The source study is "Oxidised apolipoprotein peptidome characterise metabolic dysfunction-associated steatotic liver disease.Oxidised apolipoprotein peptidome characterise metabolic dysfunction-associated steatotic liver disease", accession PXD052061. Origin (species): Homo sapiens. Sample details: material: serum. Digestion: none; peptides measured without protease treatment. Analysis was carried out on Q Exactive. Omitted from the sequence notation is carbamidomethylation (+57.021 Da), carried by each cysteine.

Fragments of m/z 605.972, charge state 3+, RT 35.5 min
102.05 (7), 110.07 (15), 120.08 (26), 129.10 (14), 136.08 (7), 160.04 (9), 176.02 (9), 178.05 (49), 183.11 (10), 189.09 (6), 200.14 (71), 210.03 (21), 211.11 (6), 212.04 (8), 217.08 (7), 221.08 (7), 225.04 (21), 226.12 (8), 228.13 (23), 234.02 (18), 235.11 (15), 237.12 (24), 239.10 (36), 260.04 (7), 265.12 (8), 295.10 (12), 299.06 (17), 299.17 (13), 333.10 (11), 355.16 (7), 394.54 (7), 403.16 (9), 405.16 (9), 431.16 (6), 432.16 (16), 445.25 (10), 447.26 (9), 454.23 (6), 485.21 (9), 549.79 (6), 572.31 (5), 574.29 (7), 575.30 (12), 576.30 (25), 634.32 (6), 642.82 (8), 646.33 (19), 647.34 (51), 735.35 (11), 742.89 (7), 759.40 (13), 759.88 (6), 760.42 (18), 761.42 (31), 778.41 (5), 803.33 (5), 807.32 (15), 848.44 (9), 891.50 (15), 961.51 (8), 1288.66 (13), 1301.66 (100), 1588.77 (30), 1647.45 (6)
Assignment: NLASEPQEVLHIGSAHN 90%
Calculated mass: 1814.8911 Da; Cleavages seen: 6 of 16; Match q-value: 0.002; Stretches of unproven order: N1-L2, S4-E5, P6-V9, H11-I12, G13-N17
Assignments:
102.05 immonium E
110.07 immonium H
200.14 a2
211.11 b2-NH3
228.13 b2
299.17 b3
355.16 int EPQ
454.23 int PQEV
485.21 y5
642.82 y12-NH3++
735.35 y7
848.44 y8
1301.66 y12
1588.77 y15